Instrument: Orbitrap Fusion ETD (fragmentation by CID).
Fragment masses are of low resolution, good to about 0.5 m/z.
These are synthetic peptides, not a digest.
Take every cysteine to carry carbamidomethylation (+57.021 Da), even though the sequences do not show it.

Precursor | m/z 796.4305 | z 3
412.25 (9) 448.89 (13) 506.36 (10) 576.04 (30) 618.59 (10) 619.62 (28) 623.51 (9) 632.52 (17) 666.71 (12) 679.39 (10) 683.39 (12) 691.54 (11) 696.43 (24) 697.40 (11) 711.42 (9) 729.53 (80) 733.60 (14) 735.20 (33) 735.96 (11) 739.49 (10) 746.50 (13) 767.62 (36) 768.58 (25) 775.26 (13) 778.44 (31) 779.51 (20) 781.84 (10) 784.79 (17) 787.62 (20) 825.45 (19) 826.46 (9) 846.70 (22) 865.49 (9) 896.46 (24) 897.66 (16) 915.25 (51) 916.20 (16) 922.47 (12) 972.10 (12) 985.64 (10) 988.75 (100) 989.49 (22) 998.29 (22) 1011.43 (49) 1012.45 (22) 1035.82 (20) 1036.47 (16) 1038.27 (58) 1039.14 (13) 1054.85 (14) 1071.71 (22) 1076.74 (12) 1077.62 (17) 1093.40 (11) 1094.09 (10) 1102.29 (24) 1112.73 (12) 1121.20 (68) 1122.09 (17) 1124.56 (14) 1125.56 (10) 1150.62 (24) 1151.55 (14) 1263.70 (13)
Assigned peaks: 988.75 y17 2+ | 1121.20 b20 2+ | 1038.27 y18 2+ | 915.25 y16 2+ | 1011.43 y9 | 767.62 y20 3+ | 735.20 y19 3+ | 576.04 b10 2+ | 619.62 y11 2+ | 696.43 y6 | 1150.62 b10 or y20 2+ | 1102.29 y19 2+ | 896.46 y8 | 1071.71 b19 2+ | 1012.45 y9 iso1 | 846.70 y15 2+ or b15 2+ | 825.45 y7 | 632.52 b11 2+ | 1124.56 y10 | 733.60 y13 2+ | 448.89 y8 2+ | 746.50 b13 2+ | 1263.70 b11 | 922.47 b8 | 972.10 b17 2+ | 697.40 y6 iso1 | 1125.56 y10 iso1 | 506.36 y9 2+ | 679.39 b6-NH3 or y6-NH3 | 623.51 b11-H2O 2+ | 412.25 b4 | 826.46 y7 iso1
Candidate sequences:
1. SPQVFHLLLDLLDAENHQAVK (high, 99%)
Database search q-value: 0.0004; Observed mass: 2386.270 Da; Residues the ladder does not order: H6-L8, L9-D10, N16-H17, Q18-A19